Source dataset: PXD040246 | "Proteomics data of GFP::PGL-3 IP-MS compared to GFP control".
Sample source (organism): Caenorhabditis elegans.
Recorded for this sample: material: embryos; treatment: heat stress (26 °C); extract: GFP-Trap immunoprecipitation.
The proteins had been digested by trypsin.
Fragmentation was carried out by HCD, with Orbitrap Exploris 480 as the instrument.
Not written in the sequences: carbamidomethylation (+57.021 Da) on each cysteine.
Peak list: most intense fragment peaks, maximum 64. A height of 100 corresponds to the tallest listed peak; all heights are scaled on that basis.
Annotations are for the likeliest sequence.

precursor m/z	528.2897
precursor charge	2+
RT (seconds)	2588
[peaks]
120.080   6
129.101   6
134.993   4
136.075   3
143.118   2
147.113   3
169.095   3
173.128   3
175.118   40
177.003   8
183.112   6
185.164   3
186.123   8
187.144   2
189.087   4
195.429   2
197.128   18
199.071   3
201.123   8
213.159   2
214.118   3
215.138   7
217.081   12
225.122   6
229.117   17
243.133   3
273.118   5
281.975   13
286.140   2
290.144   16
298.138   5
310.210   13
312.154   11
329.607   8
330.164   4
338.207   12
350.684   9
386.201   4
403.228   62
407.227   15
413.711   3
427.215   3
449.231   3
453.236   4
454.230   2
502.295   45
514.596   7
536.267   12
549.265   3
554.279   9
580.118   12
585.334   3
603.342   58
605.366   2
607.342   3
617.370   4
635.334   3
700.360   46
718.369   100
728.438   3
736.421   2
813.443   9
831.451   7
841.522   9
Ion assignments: 175.118 is y1 +R, 290.144 is y2 +D, 403.228 is y3 +L, 502.295 is y4 +V, 603.342 is y5 +T, 718.369 is y6 +D, 831.451 is y7 +I, 225.122 is b2 +[Glu->pyro-Glu]-EL, 338.207 is b3 +I, 453.236 is b4 +D, 554.279 is b5 +T, 273.118 is y2-17, 386.201 is y3-17, 585.334 is y5-18, 700.360 is y6-18, 350.684 is y6-18^2, 813.443 is y7-18, 407.227 is y7-18^2, 536.267 is b5-18, 635.334 is b6-18, 197.128 is a2, 310.210 is a3, 173.128 is int. TV-28, 183.112 is int. TV-18, 185.164 is int. VL-28, 189.087 is int. DT-28, 199.071 is int. DT-18, 201.123 is int. TV, 213.159 is int. VL, 217.081 is int. DT, 229.117 is int. ID, 312.154 is int. IDT-18, 330.164 is int. IDT
Possible peptides: {"[Glu->pyro-Glu]-ELIDTVLDR": "medium, 75%"}
Neutral mass: 1054.565 Da